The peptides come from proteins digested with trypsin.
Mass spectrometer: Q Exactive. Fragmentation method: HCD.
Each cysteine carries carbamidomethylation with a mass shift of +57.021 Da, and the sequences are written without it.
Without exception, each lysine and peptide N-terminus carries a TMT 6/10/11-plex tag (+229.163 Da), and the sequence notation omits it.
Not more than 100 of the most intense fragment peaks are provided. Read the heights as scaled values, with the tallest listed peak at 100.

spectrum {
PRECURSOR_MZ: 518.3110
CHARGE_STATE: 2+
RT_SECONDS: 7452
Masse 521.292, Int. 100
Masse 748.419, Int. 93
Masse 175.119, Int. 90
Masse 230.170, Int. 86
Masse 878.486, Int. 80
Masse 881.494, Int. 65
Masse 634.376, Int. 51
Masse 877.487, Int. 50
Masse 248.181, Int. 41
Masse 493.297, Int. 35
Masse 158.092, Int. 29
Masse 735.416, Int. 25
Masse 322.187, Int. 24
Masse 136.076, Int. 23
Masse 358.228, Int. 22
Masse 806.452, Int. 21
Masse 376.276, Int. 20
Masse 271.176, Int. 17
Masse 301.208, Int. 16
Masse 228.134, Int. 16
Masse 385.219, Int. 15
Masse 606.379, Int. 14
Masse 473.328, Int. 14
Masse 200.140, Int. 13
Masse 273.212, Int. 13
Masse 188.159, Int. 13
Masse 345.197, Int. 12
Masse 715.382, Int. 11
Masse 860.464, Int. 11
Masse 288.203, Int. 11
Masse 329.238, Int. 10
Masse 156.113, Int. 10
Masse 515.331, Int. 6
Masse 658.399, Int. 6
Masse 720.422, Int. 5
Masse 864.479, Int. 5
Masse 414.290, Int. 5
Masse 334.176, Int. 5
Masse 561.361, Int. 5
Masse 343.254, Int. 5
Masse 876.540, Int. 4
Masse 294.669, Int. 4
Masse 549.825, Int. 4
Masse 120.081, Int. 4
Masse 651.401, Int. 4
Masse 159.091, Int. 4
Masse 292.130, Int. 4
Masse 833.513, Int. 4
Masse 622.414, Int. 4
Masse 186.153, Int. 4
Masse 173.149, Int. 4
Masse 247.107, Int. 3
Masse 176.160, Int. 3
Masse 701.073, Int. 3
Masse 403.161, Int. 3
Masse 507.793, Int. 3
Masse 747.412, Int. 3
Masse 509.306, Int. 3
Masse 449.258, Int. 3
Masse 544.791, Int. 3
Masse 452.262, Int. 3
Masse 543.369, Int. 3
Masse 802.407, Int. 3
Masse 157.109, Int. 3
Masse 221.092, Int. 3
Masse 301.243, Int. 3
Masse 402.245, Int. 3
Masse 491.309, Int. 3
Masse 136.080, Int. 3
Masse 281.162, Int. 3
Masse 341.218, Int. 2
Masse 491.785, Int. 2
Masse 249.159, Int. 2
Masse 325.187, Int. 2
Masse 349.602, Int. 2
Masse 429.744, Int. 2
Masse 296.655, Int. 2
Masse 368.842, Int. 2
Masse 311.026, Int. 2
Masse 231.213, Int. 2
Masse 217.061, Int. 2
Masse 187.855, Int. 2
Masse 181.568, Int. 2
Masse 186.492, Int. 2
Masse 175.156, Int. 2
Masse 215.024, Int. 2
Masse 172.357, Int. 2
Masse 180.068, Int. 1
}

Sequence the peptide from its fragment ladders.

The precursor is at m/z 518.3110, its charge is 2+, and its neutral mass is 1034.607 Da.

Take water plus a proton (19.018) as the start and read the y series from the C-terminus:
y1 175.119: +156.101 = R
y2 288.203: +113.084 = L/I
y3 402.245: +114.042 = N
y4 515.331: +113.086 = L/I
y6 735.416: +220.085 = a gap that fits G + Y (order open)
MH+ exceeds the last y ion by 300.20, corresponding to A with the terminal +229.16

b fragments, read from the N-terminus, starting with one proton (1.007):
b1 301.208: +300.201 = A with the terminal +229.16
b2 358.228: +57.020 = G
b3 521.292: +163.064 = Y
b4 634.376: +113.084 = L/I
b5 748.419: +114.043 = N
Step from the last b ion to MH+ less water: 269.19 = a gap that fits L/I + R (order open)

Result: AGYLNLR, 1034.608 Da (calculated). The steps do not tell L from I, so the letters chosen there are not shown by the ladders.

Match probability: 0.95
Interpreted peaks: 136.076 [immonium Y] | 157.109 [y1-H2O+] | 158.092 [y1-NH3+] | 175.119 [y1+] | 200.140 [internal-LN-CO] | 221.092 [internal-GY] | 228.134 [internal-LN] | 230.170 [whole tag] | 271.176 [y2-NH3+] | 273.212 [a1+] | 288.203 [y2+] | 301.208 [b1+] | 334.176 [internal-GYL] | 341.218 [internal-LNL] | 358.228 [b2+] | 385.219 [y3-NH3+] | 402.245 [y3+] | 493.297 [a3+] | 509.306 [p-H2O++] | 515.331 [y4+] | 521.292 [b3+] | 606.379 [a4+] | 634.376 [b4+] | 720.422 [a5+] | 735.416 [y6+] | 748.419 [b5+]